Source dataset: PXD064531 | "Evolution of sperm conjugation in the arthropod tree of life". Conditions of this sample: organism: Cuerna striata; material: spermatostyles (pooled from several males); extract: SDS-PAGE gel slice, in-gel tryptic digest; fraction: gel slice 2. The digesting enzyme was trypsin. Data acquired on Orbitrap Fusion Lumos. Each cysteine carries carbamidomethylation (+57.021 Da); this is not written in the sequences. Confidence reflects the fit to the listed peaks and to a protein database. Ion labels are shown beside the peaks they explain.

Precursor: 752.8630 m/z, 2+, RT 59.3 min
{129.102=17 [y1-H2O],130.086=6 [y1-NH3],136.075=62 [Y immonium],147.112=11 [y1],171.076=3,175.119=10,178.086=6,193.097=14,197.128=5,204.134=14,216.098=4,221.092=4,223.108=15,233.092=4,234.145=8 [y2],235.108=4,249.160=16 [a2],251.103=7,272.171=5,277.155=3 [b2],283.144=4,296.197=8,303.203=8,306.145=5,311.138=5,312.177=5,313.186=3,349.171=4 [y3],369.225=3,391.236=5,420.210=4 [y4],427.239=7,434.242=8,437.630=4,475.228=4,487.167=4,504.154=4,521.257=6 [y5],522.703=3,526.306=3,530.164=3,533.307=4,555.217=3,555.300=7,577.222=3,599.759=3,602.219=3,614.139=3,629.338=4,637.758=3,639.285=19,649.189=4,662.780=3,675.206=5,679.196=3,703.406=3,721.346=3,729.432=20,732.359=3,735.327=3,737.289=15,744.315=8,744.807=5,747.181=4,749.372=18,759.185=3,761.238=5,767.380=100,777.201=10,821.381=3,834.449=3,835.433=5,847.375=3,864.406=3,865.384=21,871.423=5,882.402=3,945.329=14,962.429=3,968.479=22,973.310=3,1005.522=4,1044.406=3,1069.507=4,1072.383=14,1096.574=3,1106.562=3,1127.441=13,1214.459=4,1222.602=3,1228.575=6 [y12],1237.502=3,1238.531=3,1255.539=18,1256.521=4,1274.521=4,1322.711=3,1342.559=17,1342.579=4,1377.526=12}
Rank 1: IYSGTDYAITAN[+0.9840]SK (leaning, 70%)